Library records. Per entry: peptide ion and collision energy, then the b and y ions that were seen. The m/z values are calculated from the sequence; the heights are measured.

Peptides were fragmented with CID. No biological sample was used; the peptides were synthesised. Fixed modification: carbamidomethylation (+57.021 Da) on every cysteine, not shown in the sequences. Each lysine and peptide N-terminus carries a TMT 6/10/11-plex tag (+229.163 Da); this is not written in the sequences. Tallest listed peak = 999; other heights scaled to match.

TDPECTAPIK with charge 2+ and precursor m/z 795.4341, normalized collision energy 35
331.218 : 70 <b1>
376.276 : 220 <y1>
446.245 : 999 <b2>
543.298 : 10 <b3>
586.413 : 400 <y3>
630.329 : 10 <y9++>
657.450 : 110 <y4>
672.340 : 80 <b4>
758.497 : 80 <y5>
832.371 : 30 <b5>
918.528 : 100 <y6>
933.419 : 50 <b6>
1004.456 : 150 <b7>
1101.508 : 20 <b8>
1144.623 : 909 <y8>
1214.592 : 100 <b9>
1259.650 : 40 <y9>

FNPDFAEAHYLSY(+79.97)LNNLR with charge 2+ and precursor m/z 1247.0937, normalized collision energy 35
377.239 : 120 <b1>
402.246 : 50 <y3>
491.282 : 420 <b2>
516.289 : 50 <y4>
588.334 : 70 <b3>
618.295 : 10 <y9++>
629.373 : 60 <y5>
686.824 : 60 <y10++>
703.361 : 999 <b4>
711.338 : 20 <b10++>
767.880 : 40 <b11++>
786.864 : 70 <y12++>
811.396 : 30 <b12++>
822.383 : 100 <y13++>
850.430 : 240 <b5>
872.403 : 180 <y6>
895.917 : 60 <y14++>
921.467 : 320 <b6>
953.430 : 180 <y15++>
959.435 : 250 <y7>
989.453 : 80 <b14++>
1001.957 : 220 <y16++>
1046.474 : 150 <b15++>
1050.509 : 669 <b7>
1058.978 : 190 <y17++>
1072.519 : 380 <y8>
1103.496 : 270 <b16++>
1121.547 : 629 <b8>
1160.038 : 210 <b17++>
1235.582 : 220 <y9>
1258.605 : 190 <b9>
1372.641 : 320 <y10>
1421.669 : 280 <b10>
1443.678 : 340 <y11>
1534.753 : 200 <b11>
1572.721 : 50 <y12>
1621.785 : 30 <b12>
1643.758 : 130 <y13>
1790.826 : 460 <y14>
1864.814 : 30 <b13>
1905.853 : 160 <y15>
1977.899 : 40 <b14>

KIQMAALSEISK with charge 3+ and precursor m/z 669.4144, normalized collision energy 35
294.218 : 20 <b1++>
350.760 : 30 <b2++>
376.276 : 300 <y1>
414.789 : 180 <b3++>
463.308 : 649 <y2>
480.309 : 130 <b4++>
515.828 : 370 <b5++>
551.346 : 889 <b6++>
576.392 : 390 <y3>
587.428 : 60 <b1>
589.836 : 10 <y9++>
607.888 : 999 <b7++>
651.404 : 440 <b8++>
653.866 : 90 <y10++>
700.512 : 20 <b2>
705.434 : 230 <y4>
710.408 : 60 <y11++>
715.926 : 579 <b9++>
772.468 : 310 <b10++>
792.466 : 549 <y5>
815.984 : 330 <b11++>
828.571 : 20 <b3>
905.551 : 160 <y6>
959.611 : 20 <b4>
976.588 : 100 <y7>
1030.648 : 30 <b5>
1047.625 : 60 <y8>
1101.685 : 40 <b6>
1178.665 : 30 <y9>
1214.770 : 30 <b7>
1306.724 : 10 <y10>
1430.844 : 10 <b9>

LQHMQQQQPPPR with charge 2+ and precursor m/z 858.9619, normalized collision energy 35
272.172 : 50 <y2>
343.254 : 270 <b1>
369.224 : 140 <y3>
425.730 : 30 <y7++>
466.277 : 969 <y4>
471.313 : 400 <b2>
498.268 : 60 <b6++>
555.280 : 10 <y9++>
562.298 : 60 <b7++>
594.336 : 160 <y5>
608.372 : 440 <b3>
623.809 : 60 <y10++>
626.327 : 260 <b8++>
674.853 : 120 <b9++>
687.838 : 70 <y11++>
722.394 : 170 <y6>
723.380 : 80 <b10++>
739.412 : 340 <b4>
771.906 : 90 <b11++>
867.471 : 110 <b5>
978.512 : 370 <y8>
995.529 : 150 <b6>
1109.552 : 410 <y9>
1123.588 : 210 <b7>
1246.611 : 430 <y10>
1251.647 : 999 <b8>
1348.699 : 60 <b9>
1374.670 : 250 <y11>
1542.805 : 40 <b11>